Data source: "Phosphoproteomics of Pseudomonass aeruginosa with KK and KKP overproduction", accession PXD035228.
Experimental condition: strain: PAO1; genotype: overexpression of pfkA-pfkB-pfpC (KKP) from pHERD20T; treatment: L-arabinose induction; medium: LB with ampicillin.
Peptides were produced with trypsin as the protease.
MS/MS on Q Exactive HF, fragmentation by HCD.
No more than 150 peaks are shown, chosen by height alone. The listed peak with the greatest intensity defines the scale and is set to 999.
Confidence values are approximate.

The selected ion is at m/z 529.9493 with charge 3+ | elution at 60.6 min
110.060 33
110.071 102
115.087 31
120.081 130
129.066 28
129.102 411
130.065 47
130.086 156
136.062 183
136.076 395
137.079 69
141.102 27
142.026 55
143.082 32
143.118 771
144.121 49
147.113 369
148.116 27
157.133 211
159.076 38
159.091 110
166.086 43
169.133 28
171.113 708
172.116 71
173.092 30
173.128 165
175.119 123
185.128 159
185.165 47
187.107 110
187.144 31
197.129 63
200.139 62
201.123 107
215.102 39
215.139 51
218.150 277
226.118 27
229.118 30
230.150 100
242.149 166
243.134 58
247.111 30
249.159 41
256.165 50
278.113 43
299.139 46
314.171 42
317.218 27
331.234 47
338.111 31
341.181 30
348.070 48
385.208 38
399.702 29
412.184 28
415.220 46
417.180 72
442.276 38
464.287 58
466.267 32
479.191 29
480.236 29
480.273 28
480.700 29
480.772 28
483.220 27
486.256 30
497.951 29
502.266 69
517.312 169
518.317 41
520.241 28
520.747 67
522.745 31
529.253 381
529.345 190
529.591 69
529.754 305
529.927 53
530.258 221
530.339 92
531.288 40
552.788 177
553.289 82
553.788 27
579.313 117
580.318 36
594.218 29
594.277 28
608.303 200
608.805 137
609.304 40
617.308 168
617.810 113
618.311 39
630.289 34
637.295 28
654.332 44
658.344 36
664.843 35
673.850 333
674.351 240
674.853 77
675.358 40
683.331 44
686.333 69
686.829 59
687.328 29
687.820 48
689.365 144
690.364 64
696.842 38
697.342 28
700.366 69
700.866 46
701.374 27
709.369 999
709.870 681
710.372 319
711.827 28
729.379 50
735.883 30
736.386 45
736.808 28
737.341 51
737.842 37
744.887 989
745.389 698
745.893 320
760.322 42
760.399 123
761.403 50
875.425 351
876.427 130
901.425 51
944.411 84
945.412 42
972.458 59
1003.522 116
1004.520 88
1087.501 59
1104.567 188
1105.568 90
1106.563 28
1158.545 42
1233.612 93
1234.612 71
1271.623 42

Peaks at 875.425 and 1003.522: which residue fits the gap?
The two peaks differ by 128.097; this matches lysine (K), residue mass 128.095.

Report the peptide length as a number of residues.
The peptide has 15 residues.

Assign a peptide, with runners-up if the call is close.
VAALETKDAGDWLAK
Chance of being right: 99%
Runners-up: none found

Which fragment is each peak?
147.113 (y1); 218.150 (y2); 331.234 (y3); 517.312 (y4); 689.365 (y6); 760.399 (y7); 875.425 (y8); 1003.522 (y9); 502.266 (y9++); 1104.567 (y10); 552.788 (y10++); 1233.612 (y11); 617.308 (y11++); 673.850 (y12++); 709.369 (y13++); 744.887 (y14++); 171.113 (b2); 242.149 (b3); 129.102 (y1-H2O); 130.086 (y1-NH3); 200.139 (y2-H2O); 201.123 (y2-NH3); 608.303 (y11-H2O++); 664.843 (y12-H2O++); 700.366 (y13-H2O++); 735.883 (y14-H2O++); 466.267 (b5-H2O); 143.118 (a2); 115.087 (internal AA-CO); 129.066 (internal AG); 143.082 (internal AA); 157.133 (internal AL-CO); 185.128 (internal AL); 215.139 (internal LE-CO); 230.150 (internal TK); 243.134 (internal LE); 256.165 (internal AAL); 314.171 (internal ALE); 385.208 (internal AALE); 415.220 (internal ALET); 159.091 (imm(W)); 144.121 (a2 isotope); 148.116 (y1 isotope); 172.116 (b2 isotope); 518.317 (y4 isotope); 553.289 (y10++ isotope); 553.788 (y10++ 2nd isotope); 608.805 (y11-H2O++ isotope); 609.304 (y11-H2O++ 2nd isotope); 617.810 (y11++ isotope); 618.311 (y11++ 2nd isotope); 674.351 (y12++ isotope); 674.853 (y12++ 2nd isotope); 675.358 (y12++ 3rd isotope); 690.364 (y6 isotope); 700.866 (y13-H2O++ isotope); 701.374 (y13-H2O++ 2nd isotope); 709.870 (y13++ isotope); 710.372 (y13++ 2nd isotope); 736.386 (y14-H2O++ isotope); 745.389 (y14++ isotope); 745.893 (y14++ 2nd isotope); 761.403 (y7 isotope); 876.427 (y8 isotope); 1004.520 (y9 isotope); 1105.568 (y10 isotope); 1106.563 (y10 2nd isotope); 1234.612 (y11 isotope)

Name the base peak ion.
The peak at m/z 709.369 belongs to y13++, i.e. the last 13 residues (ALETKDAGDWLAK), charge 2+.

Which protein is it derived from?
Lipotoxon F, LptF (lptF, Q9HXU8), residues 47 to 61.

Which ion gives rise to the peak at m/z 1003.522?
m/z 1003.522 corresponds to y9, i.e. the last 9 residues (KDAGDWLAK), charge 1+.